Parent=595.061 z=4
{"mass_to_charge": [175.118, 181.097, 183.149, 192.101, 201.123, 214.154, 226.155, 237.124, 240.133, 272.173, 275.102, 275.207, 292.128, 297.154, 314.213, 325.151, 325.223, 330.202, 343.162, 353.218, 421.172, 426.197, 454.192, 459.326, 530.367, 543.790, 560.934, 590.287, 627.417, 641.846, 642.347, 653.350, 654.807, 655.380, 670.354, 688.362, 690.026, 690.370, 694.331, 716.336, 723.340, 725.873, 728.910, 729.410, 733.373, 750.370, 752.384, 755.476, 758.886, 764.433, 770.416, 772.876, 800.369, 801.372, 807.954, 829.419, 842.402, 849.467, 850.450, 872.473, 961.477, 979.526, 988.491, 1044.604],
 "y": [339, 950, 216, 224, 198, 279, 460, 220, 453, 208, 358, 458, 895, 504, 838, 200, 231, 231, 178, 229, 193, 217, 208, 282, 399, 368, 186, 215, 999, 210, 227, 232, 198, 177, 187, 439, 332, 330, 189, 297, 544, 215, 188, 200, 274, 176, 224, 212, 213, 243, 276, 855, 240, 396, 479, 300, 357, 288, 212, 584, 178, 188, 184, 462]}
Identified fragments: y2 +KK (275.207), y4 +AI (459.326), y5 +A (530.367), y6 +P (627.417), y6^2 (314.213), y8 +GA (755.476), y11 +TST (1044.604), y13^2 +HK (655.380), y14^2 +F (728.910), y15^2 +A (764.433), y16^2 +S (807.954), y17^2 +E (872.473), b2 +YQ (292.128), b3 +E (421.172), b2-17 (275.102), internal-APA (240.133), internal-GAPA (297.154), internal-EGGV (343.162), internal-PAAI (353.218), y14^2+i (729.410)
Putative peptide: YQEGGVESAFHKTSTGAPAAIKK, 0.99
Modified residues: none
Elemental formula: C105H165N29O34
Monoisotopic mass: 2376.2074 Da
Intensity explained: 40%
Bond coverage: 13 of 22
Protein: Macrophage-capping protein (CAPG, P40121)
Residues: 116-138

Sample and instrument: The sample analysed here came from Homo sapiens. Extracellular vesicles isolated from macrophage culture supernatants, digested and analysed by LC-MS/MS on a Q Exactive. Sample details: material: extracellular vesicles from monocyte-derived macrophages. The proteins had been digested by trypsin. The spectra were recorded with HCD fragmentation.